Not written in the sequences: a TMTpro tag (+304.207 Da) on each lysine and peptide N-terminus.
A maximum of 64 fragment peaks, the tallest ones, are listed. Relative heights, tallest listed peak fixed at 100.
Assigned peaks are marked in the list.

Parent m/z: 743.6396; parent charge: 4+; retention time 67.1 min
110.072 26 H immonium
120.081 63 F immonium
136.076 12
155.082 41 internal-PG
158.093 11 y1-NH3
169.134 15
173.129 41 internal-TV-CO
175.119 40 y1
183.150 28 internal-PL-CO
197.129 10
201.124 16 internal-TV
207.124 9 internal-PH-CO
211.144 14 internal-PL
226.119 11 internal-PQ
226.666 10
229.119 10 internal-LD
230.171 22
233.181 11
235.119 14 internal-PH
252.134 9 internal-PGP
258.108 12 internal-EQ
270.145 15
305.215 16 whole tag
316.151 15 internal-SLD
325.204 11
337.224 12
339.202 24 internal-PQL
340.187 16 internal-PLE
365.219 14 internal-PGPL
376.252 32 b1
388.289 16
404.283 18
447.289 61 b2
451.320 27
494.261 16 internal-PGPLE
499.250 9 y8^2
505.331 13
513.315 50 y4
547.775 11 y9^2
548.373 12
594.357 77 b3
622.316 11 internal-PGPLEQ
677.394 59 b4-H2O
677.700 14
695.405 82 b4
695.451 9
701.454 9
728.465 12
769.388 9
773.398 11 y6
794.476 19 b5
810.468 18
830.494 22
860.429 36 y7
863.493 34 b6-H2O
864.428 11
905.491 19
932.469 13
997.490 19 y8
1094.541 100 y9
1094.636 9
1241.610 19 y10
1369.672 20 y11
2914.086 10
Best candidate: AAFTVSLDPGPLEQFPHSMEPQLR 99%
PTMs: only the fixed ones | Molecular formula: C128[13C]7H208N32[15N]2O39S | Calculated monoisotopic mass: 2970.5234 Da | Error: +2.0 ppm | Cleavages seen: 13 of 23 | Taxon: Homo sapiens | Observed mass: 2970.529 Da | Order not fixed by the main ion series: S6-E13, M19-E20, P21-L23

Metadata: Source species: Homo sapiens. The proteins had been digested by trypsin. These are HCD spectra acquired on Orbitrap Exploris 480.